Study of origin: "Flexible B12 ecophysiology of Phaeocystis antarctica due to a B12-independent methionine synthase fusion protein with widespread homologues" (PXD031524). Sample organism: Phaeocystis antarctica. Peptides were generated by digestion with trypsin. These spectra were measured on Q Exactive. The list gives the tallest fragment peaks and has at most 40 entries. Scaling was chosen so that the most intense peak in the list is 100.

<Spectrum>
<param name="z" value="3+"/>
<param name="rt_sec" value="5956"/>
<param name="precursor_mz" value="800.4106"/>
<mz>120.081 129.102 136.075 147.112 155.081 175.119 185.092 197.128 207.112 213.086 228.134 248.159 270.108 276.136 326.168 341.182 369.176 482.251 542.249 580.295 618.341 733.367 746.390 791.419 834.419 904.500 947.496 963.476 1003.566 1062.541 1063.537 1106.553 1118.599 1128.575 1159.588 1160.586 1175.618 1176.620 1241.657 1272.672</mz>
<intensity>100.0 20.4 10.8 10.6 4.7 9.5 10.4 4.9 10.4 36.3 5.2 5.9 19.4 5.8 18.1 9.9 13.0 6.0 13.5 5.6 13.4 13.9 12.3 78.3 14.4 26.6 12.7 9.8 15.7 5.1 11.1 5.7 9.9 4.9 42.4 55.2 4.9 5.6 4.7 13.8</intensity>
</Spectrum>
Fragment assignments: 120.081: imm. F, 129.102: y1-H2O, 147.112: y1, 248.159: y2, 276.136: b2, 326.168: internal LPD, 580.295: y10++, 618.341: y5, 733.367: y6, 746.390: b7, 834.419: y7, 947.496: y8, 963.476: b9-NH3, 1062.541: y9, 1159.588: y10, 1160.586: y10 isotope, 1272.672: y11
Leading candidate: M[Oxidation]KLTQGAFSFLPDLTDEQITK
Reliability: very high
PTMs: oxidation on M1
Molecular formula: C107H171N25O35S
Theoretical neutral mass: 2398.2090 Da
Mass error: +0.4 ppm
Source protein: Multifunctional fusion protein (rbcS, G9FID9)
Residues: 1-21
Protein's organism: Phaeocystis antarctica
Stretches of unproven order: M1-K2, L3-A7, F8-F10, E17-I19